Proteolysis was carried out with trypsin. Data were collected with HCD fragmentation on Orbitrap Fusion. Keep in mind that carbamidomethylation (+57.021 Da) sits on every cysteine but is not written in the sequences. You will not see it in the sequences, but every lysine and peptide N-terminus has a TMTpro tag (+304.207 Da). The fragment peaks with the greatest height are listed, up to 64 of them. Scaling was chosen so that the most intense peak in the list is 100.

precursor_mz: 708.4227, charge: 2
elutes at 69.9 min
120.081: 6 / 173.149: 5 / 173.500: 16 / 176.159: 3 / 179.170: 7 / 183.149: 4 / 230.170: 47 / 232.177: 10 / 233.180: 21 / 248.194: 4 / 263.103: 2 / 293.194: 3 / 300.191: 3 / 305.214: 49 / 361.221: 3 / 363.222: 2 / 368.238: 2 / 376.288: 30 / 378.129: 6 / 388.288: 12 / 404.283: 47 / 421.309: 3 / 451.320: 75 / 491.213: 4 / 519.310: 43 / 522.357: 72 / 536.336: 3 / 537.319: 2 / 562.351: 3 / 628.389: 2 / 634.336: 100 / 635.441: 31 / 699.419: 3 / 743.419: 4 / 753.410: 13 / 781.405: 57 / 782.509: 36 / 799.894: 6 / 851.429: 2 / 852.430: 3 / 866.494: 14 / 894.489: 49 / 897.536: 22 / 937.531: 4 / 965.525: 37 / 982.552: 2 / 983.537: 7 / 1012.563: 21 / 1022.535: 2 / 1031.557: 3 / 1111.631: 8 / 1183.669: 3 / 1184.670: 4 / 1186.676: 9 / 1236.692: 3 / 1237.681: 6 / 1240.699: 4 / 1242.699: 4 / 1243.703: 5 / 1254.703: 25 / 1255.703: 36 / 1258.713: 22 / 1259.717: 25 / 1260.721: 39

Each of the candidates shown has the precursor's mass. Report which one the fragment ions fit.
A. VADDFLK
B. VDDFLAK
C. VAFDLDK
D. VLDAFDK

Answer B: VDDFLAK. Count the b and y ions that match: 5 for A, 12 for B, 4 for C and 4 for D.

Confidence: secure
Fragment annotation: immonium F = 120.081, DF internal = 263.103, whole tag = 305.214, a1 = 376.288, DDF internal = 378.129, b1 = 404.283, y1 = 451.320, DDFL internal = 491.213, b2 = 519.310, y2 = 522.357, b3 = 634.336, y3 = 635.441, precursor-H2O^2 = 699.419, a4 = 753.410, b4 = 781.405, y4 = 782.509, a5 = 866.494, b5 = 894.489, y5 = 897.536, a6 = 937.531, b6 = 965.525, y6 = 1012.563